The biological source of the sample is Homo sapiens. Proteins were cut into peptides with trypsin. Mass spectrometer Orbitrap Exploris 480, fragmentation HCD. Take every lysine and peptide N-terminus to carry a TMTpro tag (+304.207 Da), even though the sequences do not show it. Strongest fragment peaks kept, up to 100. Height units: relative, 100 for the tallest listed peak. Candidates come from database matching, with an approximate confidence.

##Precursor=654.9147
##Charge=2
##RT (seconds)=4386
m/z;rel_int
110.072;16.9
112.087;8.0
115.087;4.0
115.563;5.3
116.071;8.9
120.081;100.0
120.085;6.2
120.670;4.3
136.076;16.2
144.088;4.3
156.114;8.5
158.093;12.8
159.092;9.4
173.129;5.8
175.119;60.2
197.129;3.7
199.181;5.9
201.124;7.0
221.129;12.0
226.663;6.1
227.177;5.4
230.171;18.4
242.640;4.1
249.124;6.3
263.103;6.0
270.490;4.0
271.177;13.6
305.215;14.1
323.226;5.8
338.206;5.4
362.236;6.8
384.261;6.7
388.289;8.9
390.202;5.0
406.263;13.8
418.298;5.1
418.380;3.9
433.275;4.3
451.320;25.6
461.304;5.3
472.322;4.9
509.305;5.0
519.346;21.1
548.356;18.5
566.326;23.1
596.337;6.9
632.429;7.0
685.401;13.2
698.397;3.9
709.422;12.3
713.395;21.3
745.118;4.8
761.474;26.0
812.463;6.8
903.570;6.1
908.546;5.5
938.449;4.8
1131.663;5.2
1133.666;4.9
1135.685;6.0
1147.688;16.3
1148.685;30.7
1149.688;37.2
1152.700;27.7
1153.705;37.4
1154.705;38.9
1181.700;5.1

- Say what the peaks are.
  imm R-NH3 at 112.087, imm F at 120.081, y1-NH3 at 158.093, y1 at 175.119, y2-NH3 at 271.177, cleaved tag at 305.215, y3-NH3 at 384.261, int IEF at 390.202, b1 at 406.263, b2 at 519.346, y4 at 548.356, b3 at 632.429, b4 at 761.474, y7 at 903.570, b5 at 908.546

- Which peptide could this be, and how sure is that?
  TLIEFLLR, probability 99%

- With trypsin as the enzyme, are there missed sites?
  None.

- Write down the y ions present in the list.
  y1, y4 and y7.

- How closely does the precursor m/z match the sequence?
  The m/z calculates to 654.9142, so the error is +0.8 ppm.